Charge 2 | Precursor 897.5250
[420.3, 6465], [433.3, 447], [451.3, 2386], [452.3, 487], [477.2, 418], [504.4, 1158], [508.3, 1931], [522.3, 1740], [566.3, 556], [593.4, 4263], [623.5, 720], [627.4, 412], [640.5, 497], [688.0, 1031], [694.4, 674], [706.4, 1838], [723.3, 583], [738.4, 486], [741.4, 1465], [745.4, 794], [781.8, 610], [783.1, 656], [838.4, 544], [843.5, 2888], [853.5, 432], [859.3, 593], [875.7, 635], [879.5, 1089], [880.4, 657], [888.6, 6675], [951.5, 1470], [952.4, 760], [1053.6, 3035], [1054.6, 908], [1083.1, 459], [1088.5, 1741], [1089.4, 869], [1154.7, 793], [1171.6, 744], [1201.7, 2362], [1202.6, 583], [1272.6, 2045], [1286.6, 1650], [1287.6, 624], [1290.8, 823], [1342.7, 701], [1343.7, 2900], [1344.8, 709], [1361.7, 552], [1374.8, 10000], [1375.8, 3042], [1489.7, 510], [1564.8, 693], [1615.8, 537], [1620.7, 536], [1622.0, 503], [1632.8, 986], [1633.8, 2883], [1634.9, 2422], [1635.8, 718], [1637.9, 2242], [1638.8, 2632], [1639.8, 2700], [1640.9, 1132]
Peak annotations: y(1) +K(tmtpro) = 451.3; y(2) +A = 522.3; y(3) +A = 593.4; y(4) +I = 706.4; y(5) +H = 843.5; y(7) +PL = 1053.6; y(8) +T = 1154.7; y(10) +GY = 1374.8; y(10)++ = 688.0; b(1) +(tmtpro)-N(deam) = 420.3; b(2) +G = 477.2; b(4) +YT = 741.4; b(5) +P = 838.4; b(6) +L = 951.5; b(7) +H = 1088.5; b(8) +I = 1201.7; b(9) +A = 1272.6; b(10) +A = 1343.7; y(1)-H2O = 433.3; y(2)-H2O = 504.4; b(4)-H2O = 723.3; precursor-H2O++ = 888.6; y(1) 13C = 452.3; b(6) 13C = 952.4; y(7) 13C = 1054.6; b(7) 13C = 1089.4; b(8) 13C = 1202.6; b(10) 13C = 1344.8; y(10) 13C = 1375.8
Sequence: (tmtpro)-N(deam)GYTPLHIAAK(tmtpro)
How sure: high, 99%
Monoisotopic mass: 1793.0333 Da; Cleavages seen: 10 of 10; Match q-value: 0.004; Precursor neutral mass: 1793.035 Da; Order not fixed by the main ion series: none

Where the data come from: The sample was obtained from Homo sapiens. Streptavidin pull-down of biotinylated proteins, on-bead LysC/trypsin digestion, TMTpro 16-plex labelling, high-pH reversed-phase fractionation into 5 fractions; nanoLC C18 on Orbitrap Fusion Lumos, SPS-MS3 reporter quantitation. Conditions of this sample: strain: neuroblastoma cell line expressing inducible ALK-BirA*; material: cells; extract: streptavidin pull-down of biotinylated proteins. Digestion enzyme: trypsin. The mass spectrometer used was Orbitrap Fusion Lumos, with CID as the fragmentation method. Fragment masses are of low resolution, good to about 0.5 m/z.